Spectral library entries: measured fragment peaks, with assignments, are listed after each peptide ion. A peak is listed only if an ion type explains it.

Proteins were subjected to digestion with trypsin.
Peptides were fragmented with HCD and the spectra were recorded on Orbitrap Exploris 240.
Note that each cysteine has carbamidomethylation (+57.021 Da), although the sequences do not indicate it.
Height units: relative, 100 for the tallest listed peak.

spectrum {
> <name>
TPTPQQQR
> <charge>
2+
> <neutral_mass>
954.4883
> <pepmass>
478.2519
mass      Abund     label
=============================
101.071   5         imm Q
112.087   4         imm R-NH3
171.113   30        a2
175.119   9         y1
181.097   4         b2-H2O
199.108   32        b2
226.118   6         internal PQ
282.144   3         b3-H2O
320.166   4         y5-NH3++
328.678   45        y5++
370.197   8         y6-H2O++
379.204   8         y6++
427.727   5         y7++
431.237   9         y3
559.294   12        y4
639.319   4         y5-NH3
656.348   100       y5
757.397   23        y6
854.452   5         y7
}
How sure: 0.99